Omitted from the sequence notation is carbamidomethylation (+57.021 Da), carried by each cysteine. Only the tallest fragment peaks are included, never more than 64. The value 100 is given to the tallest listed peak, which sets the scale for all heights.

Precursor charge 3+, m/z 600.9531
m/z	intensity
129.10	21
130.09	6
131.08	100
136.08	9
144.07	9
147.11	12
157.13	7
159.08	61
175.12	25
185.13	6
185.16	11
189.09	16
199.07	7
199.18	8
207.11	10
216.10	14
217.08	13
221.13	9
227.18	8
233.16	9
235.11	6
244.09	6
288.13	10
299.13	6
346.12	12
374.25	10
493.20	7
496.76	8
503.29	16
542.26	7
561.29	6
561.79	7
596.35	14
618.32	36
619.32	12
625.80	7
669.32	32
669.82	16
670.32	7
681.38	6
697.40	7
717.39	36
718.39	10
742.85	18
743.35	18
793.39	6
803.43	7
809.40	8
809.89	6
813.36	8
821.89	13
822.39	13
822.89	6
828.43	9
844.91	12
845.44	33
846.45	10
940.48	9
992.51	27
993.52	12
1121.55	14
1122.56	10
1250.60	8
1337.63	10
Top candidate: (+42.01)-QFFSKKM(+15.99)DLSY(+79.97)IR
Estimated confidence: 75%
Not ruled out: SEEATATHQQLEEAQK picked at isotope +1, 5%
Measured neutral mass: 1799.837 Da
Ion assignments, assuming the first:
ion	m/z
y1-H2O	157.13
y1	175.12
b3 2+	233.16
y2	288.13
y8 2+	561.29
y4	618.32
y4 isotope	619.32
y9 2+	625.80
y10 2+	669.32
y11 2+	742.85
y6-H2O	828.43
y8	1121.55
y8 isotope	1122.56

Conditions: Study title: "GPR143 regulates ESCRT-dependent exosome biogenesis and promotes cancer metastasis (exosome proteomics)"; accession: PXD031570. Sample source (organism): Homo sapiens. Conditions of this sample: strain: MCF7; material: exosomes. MS/MS acquired on Q Exactive. Expect fragment mass errors of up to 0.5 m/z.